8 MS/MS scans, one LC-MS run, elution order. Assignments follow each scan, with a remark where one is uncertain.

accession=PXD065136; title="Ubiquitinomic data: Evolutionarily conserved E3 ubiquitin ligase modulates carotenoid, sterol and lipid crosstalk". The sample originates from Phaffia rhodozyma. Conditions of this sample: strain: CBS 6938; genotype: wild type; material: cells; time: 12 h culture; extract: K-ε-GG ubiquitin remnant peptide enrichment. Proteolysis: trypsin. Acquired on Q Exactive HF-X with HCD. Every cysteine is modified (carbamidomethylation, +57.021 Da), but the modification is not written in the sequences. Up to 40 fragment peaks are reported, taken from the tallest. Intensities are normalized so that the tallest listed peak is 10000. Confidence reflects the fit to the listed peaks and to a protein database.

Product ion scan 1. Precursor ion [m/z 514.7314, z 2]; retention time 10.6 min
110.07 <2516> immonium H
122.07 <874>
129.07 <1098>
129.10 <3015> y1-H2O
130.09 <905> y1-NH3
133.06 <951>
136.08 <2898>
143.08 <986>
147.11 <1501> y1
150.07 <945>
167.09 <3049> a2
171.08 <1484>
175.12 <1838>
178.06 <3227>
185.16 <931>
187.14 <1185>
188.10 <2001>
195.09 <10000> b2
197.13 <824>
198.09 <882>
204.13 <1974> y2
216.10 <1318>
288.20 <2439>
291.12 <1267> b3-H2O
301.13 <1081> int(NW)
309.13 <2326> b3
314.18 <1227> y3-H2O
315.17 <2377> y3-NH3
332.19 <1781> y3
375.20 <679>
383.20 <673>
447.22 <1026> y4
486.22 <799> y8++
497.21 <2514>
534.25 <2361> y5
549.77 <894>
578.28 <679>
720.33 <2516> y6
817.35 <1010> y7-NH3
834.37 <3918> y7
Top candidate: GHNWSDQGK, very strong, 99%
Calculated mass: 1027.4472 Da
Bond coverage: 8 of 8
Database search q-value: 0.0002

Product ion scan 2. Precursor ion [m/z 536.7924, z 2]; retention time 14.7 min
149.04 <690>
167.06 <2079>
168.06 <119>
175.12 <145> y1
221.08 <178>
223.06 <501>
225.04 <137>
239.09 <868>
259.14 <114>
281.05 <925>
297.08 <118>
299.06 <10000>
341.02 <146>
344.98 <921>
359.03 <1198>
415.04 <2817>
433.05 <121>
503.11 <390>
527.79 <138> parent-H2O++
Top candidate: QIEVEK(gg)GR, weak, 60% / anything else, weak, 40%

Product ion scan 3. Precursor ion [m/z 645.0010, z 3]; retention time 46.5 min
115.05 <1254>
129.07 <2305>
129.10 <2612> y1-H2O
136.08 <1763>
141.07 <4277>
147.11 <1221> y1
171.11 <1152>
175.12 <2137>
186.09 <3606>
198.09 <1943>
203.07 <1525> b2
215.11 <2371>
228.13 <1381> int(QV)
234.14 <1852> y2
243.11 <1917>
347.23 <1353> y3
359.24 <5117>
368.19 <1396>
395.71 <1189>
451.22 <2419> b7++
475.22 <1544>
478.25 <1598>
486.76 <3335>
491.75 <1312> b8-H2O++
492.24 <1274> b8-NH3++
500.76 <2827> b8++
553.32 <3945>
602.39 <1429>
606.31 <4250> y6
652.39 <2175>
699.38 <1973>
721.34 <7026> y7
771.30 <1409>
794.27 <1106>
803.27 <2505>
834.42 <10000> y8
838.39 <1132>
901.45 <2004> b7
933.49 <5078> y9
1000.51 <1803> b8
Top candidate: SDK(gg)KAEQVVLDGSDLSK, weak, 60% / SDKK(gg)AEQVVLDGSDLSK, weak, 40%

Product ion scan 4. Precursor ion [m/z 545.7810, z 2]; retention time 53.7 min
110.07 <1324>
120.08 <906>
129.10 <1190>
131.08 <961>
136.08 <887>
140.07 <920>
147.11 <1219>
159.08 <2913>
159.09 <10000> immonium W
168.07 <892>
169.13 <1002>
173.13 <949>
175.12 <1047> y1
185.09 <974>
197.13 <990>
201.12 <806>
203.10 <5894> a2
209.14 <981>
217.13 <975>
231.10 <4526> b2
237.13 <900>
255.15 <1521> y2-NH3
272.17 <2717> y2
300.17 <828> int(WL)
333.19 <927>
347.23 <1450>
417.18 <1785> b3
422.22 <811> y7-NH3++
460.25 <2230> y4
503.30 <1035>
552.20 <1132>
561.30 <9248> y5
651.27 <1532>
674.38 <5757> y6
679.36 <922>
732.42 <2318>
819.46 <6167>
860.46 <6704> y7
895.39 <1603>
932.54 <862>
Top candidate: TEWLTSTPR, very strong, 99%
Calculated mass: 1089.5455 Da
Bond coverage: 6 of 8
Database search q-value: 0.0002
Likely also present: TGLSGNTLSLK, 2+, precursor 545.81. Ions: 147.11 -> y1; 159.08 -> b2; 347.23 -> y3; 732.42 -> y7; 819.46 -> y8; 932.54 -> y9

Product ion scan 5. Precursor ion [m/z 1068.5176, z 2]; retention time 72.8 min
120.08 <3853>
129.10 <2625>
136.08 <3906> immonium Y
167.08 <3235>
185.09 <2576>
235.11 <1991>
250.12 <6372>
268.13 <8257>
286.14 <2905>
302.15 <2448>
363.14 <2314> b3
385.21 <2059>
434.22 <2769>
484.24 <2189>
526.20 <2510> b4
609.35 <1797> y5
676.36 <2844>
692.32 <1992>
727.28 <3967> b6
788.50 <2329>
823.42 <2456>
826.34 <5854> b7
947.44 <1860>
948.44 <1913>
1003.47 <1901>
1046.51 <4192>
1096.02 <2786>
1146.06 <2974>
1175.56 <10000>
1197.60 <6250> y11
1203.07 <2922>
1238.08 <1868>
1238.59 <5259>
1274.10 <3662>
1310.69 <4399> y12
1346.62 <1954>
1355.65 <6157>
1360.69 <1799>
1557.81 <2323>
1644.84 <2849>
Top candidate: (pyro)-QHNYSNVIGPGVYDIHSPR, strong, 90%
Calculated mass: 2135.0185 Da
Bond coverage: 6 of 18
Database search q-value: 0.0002

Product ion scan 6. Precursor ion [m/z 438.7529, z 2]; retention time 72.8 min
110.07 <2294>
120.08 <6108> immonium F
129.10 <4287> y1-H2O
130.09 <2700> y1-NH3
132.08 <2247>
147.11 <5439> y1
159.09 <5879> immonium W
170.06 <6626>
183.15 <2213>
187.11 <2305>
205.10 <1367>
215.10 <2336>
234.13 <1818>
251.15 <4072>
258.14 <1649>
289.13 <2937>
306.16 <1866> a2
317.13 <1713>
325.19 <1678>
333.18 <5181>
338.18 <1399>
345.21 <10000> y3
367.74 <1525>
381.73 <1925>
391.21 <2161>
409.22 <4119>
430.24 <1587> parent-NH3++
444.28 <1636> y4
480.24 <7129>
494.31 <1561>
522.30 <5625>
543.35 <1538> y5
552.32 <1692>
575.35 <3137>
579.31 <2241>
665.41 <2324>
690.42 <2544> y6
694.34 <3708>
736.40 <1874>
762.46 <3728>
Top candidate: WFVVPTK, very strong, 99%
Calculated mass: 875.4905 Da
Bond coverage: 5 of 6
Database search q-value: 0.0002

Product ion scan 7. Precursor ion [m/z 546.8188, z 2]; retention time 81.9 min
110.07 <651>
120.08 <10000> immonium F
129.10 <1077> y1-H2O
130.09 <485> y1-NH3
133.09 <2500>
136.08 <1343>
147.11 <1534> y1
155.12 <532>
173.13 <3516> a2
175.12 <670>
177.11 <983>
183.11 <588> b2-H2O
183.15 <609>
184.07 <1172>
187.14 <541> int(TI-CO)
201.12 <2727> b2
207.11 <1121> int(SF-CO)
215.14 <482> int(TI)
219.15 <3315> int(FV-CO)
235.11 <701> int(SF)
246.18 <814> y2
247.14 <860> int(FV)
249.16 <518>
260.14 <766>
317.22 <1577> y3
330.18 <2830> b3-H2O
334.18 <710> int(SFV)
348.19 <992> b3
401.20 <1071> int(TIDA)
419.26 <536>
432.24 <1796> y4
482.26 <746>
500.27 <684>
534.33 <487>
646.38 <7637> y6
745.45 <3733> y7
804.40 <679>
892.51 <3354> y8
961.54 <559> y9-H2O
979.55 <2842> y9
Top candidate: LSFVTIDAVK, very strong, 99%
Calculated mass: 1091.6227 Da
Bond coverage: 8 of 9
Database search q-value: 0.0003

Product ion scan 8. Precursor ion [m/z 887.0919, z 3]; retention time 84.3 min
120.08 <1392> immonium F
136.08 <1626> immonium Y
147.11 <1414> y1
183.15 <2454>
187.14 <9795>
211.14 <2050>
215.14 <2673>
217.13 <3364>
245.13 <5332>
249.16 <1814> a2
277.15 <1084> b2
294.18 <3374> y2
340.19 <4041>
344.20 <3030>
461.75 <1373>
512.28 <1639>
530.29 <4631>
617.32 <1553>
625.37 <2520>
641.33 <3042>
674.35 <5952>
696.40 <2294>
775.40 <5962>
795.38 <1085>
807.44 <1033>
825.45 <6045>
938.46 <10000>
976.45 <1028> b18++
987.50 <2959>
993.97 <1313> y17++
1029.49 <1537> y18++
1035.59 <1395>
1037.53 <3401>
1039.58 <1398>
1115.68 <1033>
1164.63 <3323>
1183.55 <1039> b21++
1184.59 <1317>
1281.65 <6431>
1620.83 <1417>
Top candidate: YLTSHATSWRPGTDSGYAIWDFK, strong, 90%
Calculated mass: 2658.2503 Da
Bond coverage: 6 of 22
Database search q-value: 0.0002